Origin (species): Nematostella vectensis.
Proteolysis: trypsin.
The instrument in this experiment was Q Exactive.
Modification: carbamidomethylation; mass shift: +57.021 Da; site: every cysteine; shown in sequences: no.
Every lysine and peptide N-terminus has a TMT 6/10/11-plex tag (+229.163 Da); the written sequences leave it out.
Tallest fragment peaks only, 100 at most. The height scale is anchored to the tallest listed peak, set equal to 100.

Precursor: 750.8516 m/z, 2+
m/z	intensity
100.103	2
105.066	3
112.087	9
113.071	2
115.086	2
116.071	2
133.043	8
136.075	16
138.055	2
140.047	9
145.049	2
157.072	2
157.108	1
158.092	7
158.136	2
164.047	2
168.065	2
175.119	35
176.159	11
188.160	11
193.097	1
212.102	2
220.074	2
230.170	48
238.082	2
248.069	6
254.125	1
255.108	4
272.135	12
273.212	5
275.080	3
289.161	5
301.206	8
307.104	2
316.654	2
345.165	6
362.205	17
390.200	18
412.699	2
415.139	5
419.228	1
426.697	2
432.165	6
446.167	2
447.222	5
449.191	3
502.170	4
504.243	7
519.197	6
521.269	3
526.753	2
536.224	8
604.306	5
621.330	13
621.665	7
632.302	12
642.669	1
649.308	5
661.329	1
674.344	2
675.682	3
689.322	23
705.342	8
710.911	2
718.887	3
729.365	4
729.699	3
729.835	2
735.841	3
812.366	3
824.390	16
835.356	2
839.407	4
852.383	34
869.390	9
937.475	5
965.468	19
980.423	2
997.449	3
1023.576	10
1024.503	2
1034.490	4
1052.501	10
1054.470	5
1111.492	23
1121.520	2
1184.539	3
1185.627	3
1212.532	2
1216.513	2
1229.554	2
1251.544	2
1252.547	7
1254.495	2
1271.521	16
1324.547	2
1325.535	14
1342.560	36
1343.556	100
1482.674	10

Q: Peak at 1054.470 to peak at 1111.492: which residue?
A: Observed 57.022, residue mass 57.021, matched to glycine (G).

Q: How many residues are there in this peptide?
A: The peptide is 11 residues long.

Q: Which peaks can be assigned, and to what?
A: 175.119 -> y1 +R, 289.161 -> y2 +N, 449.191 -> y3 +C, 536.224 -> y4 +S, 649.308 -> y5 +L, 812.366 -> y6 +Y, 869.390 -> y7 +G, 997.449 -> y8 +Q, 1054.470 -> y9 +G, 1111.492 -> y10 +G, 390.200 -> b1 +C, 447.222 -> b2 +G, 504.243 -> b3 +G, 632.302 -> b4 +Q, 689.322 -> b5 +G, 852.383 -> b6 +Y, 965.468 -> b7 +L, 1052.501 -> b8 +S, 1212.532 -> b9 +C, 157.108 -> y1-H2O, 158.092 -> y1-NH3, 272.135 -> y2-NH3, 432.165 -> y3-NH3, 519.197 -> y4-NH3, 980.423 -> y8-NH3, 835.356 -> b6-NH3, 1034.490 -> b8-H2O, 362.205 -> a1, 419.228 -> a2, 604.306 -> a4, 661.329 -> a5, 824.390 -> a6, 937.475 -> a7, 1024.503 -> a8, 1184.539 -> a9, 112.087 -> R-NH3 immonium, 133.043 -> C(cam) immonium, 136.075 -> Y immonium, 230.170 -> whole tag

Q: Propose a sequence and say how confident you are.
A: CGGQGYLSCNR 0.99

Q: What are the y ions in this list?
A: y1, y2, y3, y4, y5, y6, y7, y8, y9 and y10.

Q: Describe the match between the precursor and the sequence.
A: Theory gives m/z 750.8479; the error is then +4.9 ppm.

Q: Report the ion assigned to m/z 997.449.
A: The peak at m/z 997.449 is the ion y8, which here means the last 8 residues (QGYLSCNR), charge 1+.

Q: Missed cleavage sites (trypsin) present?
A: Zero.